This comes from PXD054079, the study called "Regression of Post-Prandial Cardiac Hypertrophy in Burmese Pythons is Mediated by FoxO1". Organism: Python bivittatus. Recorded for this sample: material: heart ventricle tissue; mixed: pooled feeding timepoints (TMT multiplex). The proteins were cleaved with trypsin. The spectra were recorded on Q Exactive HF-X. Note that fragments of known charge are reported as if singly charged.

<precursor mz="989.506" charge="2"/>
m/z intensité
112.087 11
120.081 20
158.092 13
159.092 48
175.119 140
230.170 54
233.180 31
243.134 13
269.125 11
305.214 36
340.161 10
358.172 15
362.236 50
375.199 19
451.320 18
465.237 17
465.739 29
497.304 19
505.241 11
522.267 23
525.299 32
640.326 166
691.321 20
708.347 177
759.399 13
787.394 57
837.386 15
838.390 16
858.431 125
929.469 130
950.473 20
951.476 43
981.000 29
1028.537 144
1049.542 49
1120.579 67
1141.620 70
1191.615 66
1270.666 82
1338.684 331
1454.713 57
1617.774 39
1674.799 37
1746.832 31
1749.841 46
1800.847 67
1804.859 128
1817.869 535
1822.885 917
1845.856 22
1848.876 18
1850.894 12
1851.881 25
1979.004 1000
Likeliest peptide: [TMTpro]-GYDFAAVLEWFAER, confident, 99%
Modified residues: a TMTpro tag on the N-terminus
Bond coverage: 12 of 13
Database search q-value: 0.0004
Precursor neutral mass: 1976.997 Da
Order taken from the database: A12-E13
Fragment matches:
112.09: imm(R-NH3)
120.08: imm(F)
158.09: y1-NH3
159.09: imm(W)
175.12: y1
305.21: intact tag
358.17: y3-NH3
362.24: b1
375.20: y3
497.30: a2
505.24: y4-NH3
522.27: y4
525.30: b2
640.33: b3
691.32: y5-NH3
708.35: y5
759.40: a4
787.39: b4
837.39: y6
838.39: y6 isotope
858.43: b5
929.47: b6
950.47: y7
981.00: p-NH3++
1028.54: b7
1049.54: y8
1120.58: y9
1141.62: b8
1191.62: y10
1270.67: b9
1338.68: y11